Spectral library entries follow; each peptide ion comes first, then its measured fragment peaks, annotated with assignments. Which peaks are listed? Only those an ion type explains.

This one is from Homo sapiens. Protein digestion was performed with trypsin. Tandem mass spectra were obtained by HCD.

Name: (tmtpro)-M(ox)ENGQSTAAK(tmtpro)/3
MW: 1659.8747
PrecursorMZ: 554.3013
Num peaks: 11
305.215 50 intact tag
451.321 100 y1
452.252 43 b1
522.358 87 y2
581.295 18 b2
593.394 37 y3
688.361 15 b4-CH4SO
694.445 13 y4
695.336 23 b3
752.359 22 b4
781.477 13 y5
Confidence in the match: secure

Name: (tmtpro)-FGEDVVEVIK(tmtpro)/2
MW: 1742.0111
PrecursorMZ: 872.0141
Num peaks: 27
120.081 16 immonium F
229.118 6 int(VE)
305.216 39 intact tag
424.290 13 a1
451.322 93 y1
452.285 38 b1
509.305 8 b2
564.405 53 y2
610.352 6 a3
638.348 16 b3
663.474 33 y3
753.375 100 b4
774.506 6 y4-H2O
792.516 36 y4
824.448 11 a5
852.444 62 b5
863.010 5 precursor-H2O 2+
891.585 24 y5
923.516 6 a6
951.511 57 b6
990.655 14 y6
1052.554 6 a7
1080.554 88 b7
1151.630 7 a8
1179.622 50 b8
1291.740 10 y9
1292.709 27 b9
Confidence in the match: secure